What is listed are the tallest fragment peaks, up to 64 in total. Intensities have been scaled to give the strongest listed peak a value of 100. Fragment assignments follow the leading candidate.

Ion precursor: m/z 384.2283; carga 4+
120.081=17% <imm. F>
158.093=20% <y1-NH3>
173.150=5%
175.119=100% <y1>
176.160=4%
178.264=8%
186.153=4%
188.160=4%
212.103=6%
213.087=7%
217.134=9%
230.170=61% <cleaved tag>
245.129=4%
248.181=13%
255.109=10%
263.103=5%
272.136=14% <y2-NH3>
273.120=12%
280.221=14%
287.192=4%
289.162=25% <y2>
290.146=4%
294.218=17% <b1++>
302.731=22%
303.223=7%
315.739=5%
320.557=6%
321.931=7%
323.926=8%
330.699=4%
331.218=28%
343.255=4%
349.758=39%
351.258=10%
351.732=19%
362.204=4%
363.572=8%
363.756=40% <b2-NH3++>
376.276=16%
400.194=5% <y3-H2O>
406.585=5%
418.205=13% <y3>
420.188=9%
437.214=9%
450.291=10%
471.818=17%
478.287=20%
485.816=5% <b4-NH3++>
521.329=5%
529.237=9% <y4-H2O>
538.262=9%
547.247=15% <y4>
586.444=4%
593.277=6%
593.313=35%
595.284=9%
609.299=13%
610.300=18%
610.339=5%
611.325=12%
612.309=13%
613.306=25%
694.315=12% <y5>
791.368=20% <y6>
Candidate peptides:
* [TMT6plex]-K[TMT6plex]RPFEENR 0.99
Mods: a TMT 6/10/11-plex tag on the N-terminus and a TMT 6/10/11-plex tag on K1
Molecular formula: C62[13C]8H114N18[15N]2O18
Monoisotopic mass: 1532.8829 Da
Matched intensity: 41%
Backbone bonds with an ion: 7 of 7
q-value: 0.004
Stretches of unproven order: none

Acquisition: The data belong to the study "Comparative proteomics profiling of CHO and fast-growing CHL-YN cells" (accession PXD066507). The sample material stems from Cricetulus griseus. Experimental condition: tmt channels: CHO-K1-IgG cells, CHL-YN-IgG cells, lung tissue (triplicates); fraction: 12. The protein sample was treated with trypsin for digestion. How were the spectra acquired? On Orbitrap Fusion Lumos, using HCD.